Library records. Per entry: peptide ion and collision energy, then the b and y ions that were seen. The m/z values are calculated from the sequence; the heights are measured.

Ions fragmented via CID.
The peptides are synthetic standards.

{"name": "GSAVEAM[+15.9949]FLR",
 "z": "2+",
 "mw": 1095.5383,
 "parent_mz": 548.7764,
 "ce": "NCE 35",
 "peaks": [[175.12,100,"y1"],[216.10,70,"b3"],[288.20,140,"y2"],[315.17,220,"b4"],[327.18,20,"y5++"],[391.70,10,"y6++"],[435.27,190,"y3"],[441.23,210,"y7++"],[444.21,190,"b5"],[476.75,240,"y8++"],[515.25,100,"b6"],[520.27,20,"y9++"],[582.31,210,"y4"],[653.34,509,"y5"],[662.28,130,"b7"],[782.39,999,"y6"],[809.35,120,"b8"],[881.45,200,"y7"],[922.43,300,"b9"],[952.49,20,"y8"]]}

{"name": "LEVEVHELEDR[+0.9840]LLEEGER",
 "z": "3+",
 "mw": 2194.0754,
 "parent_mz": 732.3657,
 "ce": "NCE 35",
 "peaks": [[243.13,80,"b2"],[304.16,50,"y2"],[342.20,20,"b3"],[361.18,480,"y3"],[366.68,50,"y6++"],[423.22,30,"y7++"],[471.24,20,"b4"],[475.25,20,"b8++"],[490.23,659,"y4"],[501.76,40,"y8++"],[539.77,60,"b9++"],[559.28,60,"y9++"],[597.29,150,"b10++"],[619.27,999,"y5"],[623.80,40,"y10++"],[675.83,769,"b11++"],[680.34,50,"y11++"],[707.37,20,"b6"],[744.86,20,"y12++"],[788.91,649,"b13++"],[813.39,20,"y13++"],[836.41,80,"b7"],[845.44,579,"y7"],[853.44,470,"b14++"],[917.96,320,"b15++"],[927.45,80,"y15++"],[946.47,120,"b16++"],[949.50,120,"b8"],[976.98,320,"y16++"],[1002.52,80,"y8"],[1010.99,190,"b17++"],[1041.50,20,"y17++"],[1078.54,100,"b9"],[1117.55,20,"y9"],[1193.57,40,"b10"],[1246.59,40,"y10"],[1350.65,50,"b11"],[1463.74,20,"b12"],[1576.82,10,"b13"]]}

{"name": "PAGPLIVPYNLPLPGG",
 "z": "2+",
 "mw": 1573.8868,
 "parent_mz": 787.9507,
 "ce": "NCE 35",
 "peaks": [[230.11,100,"y3"],[436.26,30,"b5"],[440.25,90,"y5"],[549.34,250,"b6"],[553.33,30,"y6"],[648.41,959,"b7"],[667.38,20,"y7"],[745.46,20,"b8"],[908.52,20,"b9"],[927.49,999,"y9"],[1022.57,40,"b10"],[1026.56,280,"y10"],[1135.65,220,"b11"],[1139.65,10,"y11"],[1345.79,599,"b13"]]}

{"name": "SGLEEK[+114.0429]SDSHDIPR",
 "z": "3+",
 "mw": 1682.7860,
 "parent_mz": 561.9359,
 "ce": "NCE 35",
 "peaks": [[175.12,10,"y1"],[258.14,80,"b3"],[272.17,110,"y2"],[319.17,70,"y5++"],[362.69,420,"y6++"],[385.26,150,"y3"],[387.19,60,"b4"],[420.20,60,"y7++"],[463.72,260,"y8++"],[500.28,160,"y4"],[516.23,40,"b5"],[524.23,300,"b9++"],[584.79,280,"y9++"],[592.76,20,"b10++"],[637.34,20,"y5"],[649.31,370,"y10++"],[650.28,230,"b11++"],[706.82,20,"b12++"],[713.83,999,"y11++"],[724.37,30,"y6"],[758.37,50,"b6"],[770.37,180,"y12++"],[798.88,30,"y13++"],[839.40,10,"y7"],[845.40,10,"b7"],[926.43,30,"y8"],[960.43,90,"b8"]]}

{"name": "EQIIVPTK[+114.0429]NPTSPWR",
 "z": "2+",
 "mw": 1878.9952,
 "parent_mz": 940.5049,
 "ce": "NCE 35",
 "peaks": [[371.19,40,"b3"],[458.25,60,"y3"],[484.28,50,"b4"],[545.28,20,"y4"],[583.34,90,"b5"],[649.34,140,"y10++"],[698.87,90,"y11++"],[743.38,100,"y6"],[755.41,20,"y12++"],[811.95,50,"y13++"],[857.43,80,"y7"],[875.98,20,"y14++"],[1023.58,20,"b8"],[1099.56,20,"y8"],[1137.63,30,"b9"],[1200.61,20,"y9"],[1297.66,999,"y10"],[1396.73,180,"y11"],[1422.76,20,"b12"],[1509.82,40,"y12"]]}

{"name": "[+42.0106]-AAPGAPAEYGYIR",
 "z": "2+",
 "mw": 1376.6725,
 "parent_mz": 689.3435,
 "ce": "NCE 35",
 "peaks": [[339.17,40,"b4"],[410.20,60,"b5"],[508.29,20,"y4"],[597.30,999,"y11++"],[632.82,150,"y12++"],[671.35,40,"y5"],[870.40,10,"b9"],[968.48,210,"y8"]]}

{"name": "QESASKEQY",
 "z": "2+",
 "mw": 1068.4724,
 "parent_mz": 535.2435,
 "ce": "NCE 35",
 "peaks": [[182.08,908,"y1"],[258.11,182,"b2"],[310.14,182,"y2"],[327.66,272,"y5++"],[363.18,91,"y6++"],[380.68,272,"b7++"],[406.69,91,"y7++"],[439.18,182,"y3"],[444.71,999,"b8++"],[471.21,182,"y8++"],[503.21,182,"b5"],[567.28,363,"y4"],[654.31,454,"y5"],[725.35,182,"y6"],[760.35,91,"b7"],[812.38,363,"y7"],[888.41,363,"b8"]]}

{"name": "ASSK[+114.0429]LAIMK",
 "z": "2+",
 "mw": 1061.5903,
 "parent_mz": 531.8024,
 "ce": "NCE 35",
 "peaks": [[159.08,20,"b2"],[278.15,390,"y2"],[288.18,10,"y5++"],[391.24,400,"y3"],[393.23,10,"b7++"],[409.25,110,"y6++"],[452.77,999,"y7++"],[458.75,40,"b8++"],[462.27,380,"y4"],[488.25,100,"b4"],[496.28,410,"y8++"],[575.36,410,"y5"],[601.33,200,"b5"],[672.37,250,"b6"],[785.45,420,"b7"],[817.50,140,"y6"],[904.53,150,"y7"],[916.49,310,"b8"]]}